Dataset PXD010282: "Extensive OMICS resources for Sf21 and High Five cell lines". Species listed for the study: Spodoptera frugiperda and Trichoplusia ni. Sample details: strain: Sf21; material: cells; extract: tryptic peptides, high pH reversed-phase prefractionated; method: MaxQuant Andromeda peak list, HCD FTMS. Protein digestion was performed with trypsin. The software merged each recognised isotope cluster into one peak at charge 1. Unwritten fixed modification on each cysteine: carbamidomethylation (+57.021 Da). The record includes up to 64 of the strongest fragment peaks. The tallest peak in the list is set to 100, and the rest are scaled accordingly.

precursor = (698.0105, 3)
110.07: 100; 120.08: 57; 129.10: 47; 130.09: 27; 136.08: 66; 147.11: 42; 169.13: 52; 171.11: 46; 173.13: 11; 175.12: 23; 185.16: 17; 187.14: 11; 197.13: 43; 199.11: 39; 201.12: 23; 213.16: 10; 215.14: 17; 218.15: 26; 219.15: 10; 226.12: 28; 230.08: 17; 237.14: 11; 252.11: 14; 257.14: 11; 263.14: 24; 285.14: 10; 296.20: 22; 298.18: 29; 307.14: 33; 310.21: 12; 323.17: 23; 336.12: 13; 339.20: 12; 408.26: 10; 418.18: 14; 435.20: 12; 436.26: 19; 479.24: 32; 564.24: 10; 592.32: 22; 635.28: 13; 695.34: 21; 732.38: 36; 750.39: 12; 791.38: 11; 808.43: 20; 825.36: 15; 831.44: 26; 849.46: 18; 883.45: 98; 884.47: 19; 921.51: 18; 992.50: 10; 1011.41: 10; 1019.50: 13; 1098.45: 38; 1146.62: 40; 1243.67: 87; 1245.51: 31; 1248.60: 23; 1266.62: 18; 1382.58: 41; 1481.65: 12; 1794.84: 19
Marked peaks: y1 = 147.11; y2 = 307.14; y3 = 435.20; y4 = 564.24; y5 = 635.28; y6 = 825.36; y8 = 1011.41; y9 = 1098.45; y10 = 1245.51; y11 = 1382.58; y12 = 1481.65; y15 = 1794.84; b2 = 199.11; b3 = 298.18; y1-H2O = 129.10; y1-NH3 = 130.09; y3-NH3 = 418.18; a2 = 171.11; PVL internal = 310.21; imm. H = 110.07; imm. F = 120.08
Likeliest peptide: TPVLTVVHFSADW[Trp->Kynurenin]AEQCK
Confidence: fairly high
Calculated monoisotopic mass: 2091.0095 Da; Explained intensity: 38%; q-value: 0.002; Stretches of unproven order: T1-P2, L4-V6, A11-D12